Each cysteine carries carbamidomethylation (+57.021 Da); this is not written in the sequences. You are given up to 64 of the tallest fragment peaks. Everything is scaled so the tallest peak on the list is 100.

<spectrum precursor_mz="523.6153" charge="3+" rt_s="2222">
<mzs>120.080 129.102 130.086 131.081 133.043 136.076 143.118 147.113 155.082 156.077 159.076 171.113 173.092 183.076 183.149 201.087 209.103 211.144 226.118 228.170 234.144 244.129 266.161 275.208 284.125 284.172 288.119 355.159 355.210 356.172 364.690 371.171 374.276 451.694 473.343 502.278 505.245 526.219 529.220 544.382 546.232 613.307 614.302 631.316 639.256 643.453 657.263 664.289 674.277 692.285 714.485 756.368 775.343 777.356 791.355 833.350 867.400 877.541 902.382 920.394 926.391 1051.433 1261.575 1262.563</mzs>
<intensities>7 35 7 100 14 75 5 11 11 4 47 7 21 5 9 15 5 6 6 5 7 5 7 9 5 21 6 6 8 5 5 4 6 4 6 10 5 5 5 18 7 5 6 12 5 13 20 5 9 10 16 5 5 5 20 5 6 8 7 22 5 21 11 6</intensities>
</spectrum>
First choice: PGEASSYYAVAVVKK
Est. probability: 0.99
Alternative assignments: none close
Mods: none
Calculated mass: 1567.8246 Da
Bonds covered: 12 of 14
Observed mass: 1567.824 Da
Termini: one end was not made by the enzyme
Fragment ions: y1-H2O = 129.102 | y1-NH3 = 130.086 | imm(Y) = 136.076 | y1 = 147.113 | b2 = 155.082 | y2 = 275.208 | b3 = 284.125 | int(EAS) = 288.119 | b4 = 355.159 | y3 = 374.276 | y4 = 473.343 | b6 = 529.220 | y5 = 544.382 | y6 = 643.453 | a7 = 664.289 | b7-H2O = 674.277 | b7 = 692.285 | y7 = 714.485 | y8 = 877.541 | b9 = 926.391

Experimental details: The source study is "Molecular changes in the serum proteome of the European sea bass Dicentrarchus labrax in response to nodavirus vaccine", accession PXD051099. The origin of the sample is Dicentrarchus labrax. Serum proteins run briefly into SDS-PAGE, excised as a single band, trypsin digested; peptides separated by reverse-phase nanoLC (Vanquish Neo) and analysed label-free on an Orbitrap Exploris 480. The peptides result from digestion with trypsin. The experiment used Orbitrap Exploris 480 as its mass spectrometer.